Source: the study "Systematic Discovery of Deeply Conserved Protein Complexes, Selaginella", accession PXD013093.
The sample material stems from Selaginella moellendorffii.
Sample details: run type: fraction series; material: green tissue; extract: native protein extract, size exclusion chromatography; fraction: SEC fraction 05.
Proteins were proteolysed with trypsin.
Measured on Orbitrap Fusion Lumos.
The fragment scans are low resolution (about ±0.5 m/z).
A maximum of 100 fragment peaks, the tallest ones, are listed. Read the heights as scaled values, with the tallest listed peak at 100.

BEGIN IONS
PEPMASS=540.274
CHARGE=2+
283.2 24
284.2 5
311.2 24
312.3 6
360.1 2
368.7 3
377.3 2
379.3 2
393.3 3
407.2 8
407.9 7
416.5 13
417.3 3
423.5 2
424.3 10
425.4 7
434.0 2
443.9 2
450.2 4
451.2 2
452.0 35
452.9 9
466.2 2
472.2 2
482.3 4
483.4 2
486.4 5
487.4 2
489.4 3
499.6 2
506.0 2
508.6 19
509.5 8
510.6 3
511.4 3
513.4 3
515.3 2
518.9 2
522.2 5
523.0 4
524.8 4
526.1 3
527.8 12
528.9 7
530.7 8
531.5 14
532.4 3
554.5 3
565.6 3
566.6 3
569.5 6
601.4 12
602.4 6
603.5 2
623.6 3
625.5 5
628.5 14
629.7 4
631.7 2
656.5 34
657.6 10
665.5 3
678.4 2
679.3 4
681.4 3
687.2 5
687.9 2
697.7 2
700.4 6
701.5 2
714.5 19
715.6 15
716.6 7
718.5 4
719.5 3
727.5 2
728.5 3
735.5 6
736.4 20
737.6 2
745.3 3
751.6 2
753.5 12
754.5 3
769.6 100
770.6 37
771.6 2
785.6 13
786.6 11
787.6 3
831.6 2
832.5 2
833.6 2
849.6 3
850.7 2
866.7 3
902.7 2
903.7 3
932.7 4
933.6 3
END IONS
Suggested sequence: FYLSSFSTK 0.99
Modifications: none
Formula: C52H74N10O15
Share of listed intensity explained: 38%
Cleavages seen: 6 of 8
Precursor neutral mass: 1078.533 Da
Order not shown by the fragments: F6-S7, T8-K9
Peak annotations: y4 = 482.3, y5 +S = 569.5, y6 +S = 656.5, y7 +L = 769.6, y8 +Y = 932.7, b2 +FY = 311.2, b3 +L = 424.3, b4 +S = 511.4, b7 +SFS = 832.5, a2 = 283.2, p-H2O^2+ = 531.5, y6 iso1 = 657.6, y7 iso1 = 770.6